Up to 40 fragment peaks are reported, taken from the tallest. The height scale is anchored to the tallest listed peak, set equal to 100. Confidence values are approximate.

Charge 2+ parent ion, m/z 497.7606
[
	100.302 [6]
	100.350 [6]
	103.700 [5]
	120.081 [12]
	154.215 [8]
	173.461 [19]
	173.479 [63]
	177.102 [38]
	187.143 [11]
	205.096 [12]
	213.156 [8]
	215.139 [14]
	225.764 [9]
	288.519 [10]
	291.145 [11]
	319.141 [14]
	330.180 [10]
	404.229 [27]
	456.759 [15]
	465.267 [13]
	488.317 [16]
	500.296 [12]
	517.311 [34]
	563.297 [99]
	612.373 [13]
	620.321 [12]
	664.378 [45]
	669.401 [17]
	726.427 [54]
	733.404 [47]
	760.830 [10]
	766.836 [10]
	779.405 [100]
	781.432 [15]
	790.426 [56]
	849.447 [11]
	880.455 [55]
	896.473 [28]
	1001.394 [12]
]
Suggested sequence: GFGGIGAIM[Oxidation]R (confidence 0.90)
Molecular formula: C43H71N13O12S
Cleavages seen: 4 of 9
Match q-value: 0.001
Protein: Translation release factor eRF1 (erf1, B6JVD1)
Residues: 407-416
Taxon: Schizosaccharomyces japonicus
Measured neutral mass: 993.507 Da
What each peak is: y5 563.30, y7 733.40, y8 790.43, b2 205.10, b4 319.14, y6-NH3^2 330.18, y7-CH4SO 669.40, y8-CH4SO 726.43, a2 177.10, a4 291.15, Imm-F 120.08

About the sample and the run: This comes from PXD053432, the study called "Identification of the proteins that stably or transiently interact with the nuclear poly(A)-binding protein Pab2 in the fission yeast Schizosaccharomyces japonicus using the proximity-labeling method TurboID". Organism of origin: Schizosaccharomyces japonicus. Cells lysed in RIPA buffer; biotinylated proteins captured on streptavidin beads, trypsin-digested, desalted on SOLAµ plates; label-free nanoLC-MS/MS (Easy-nLC 1200, 60-min C18 gradient) on Orbitrap Fusion; MaxQuant search. Experimental condition: material: vegetative cells; genotype: Pab2-TurboID fusion; treatment: bait: Pab2-TurboID proximity labeling; extract: streptavidin enrichment of biotinylated proteins. For digestion, trypsin was used. Spectra were recorded on Orbitrap Fusion using HCD fragmentation.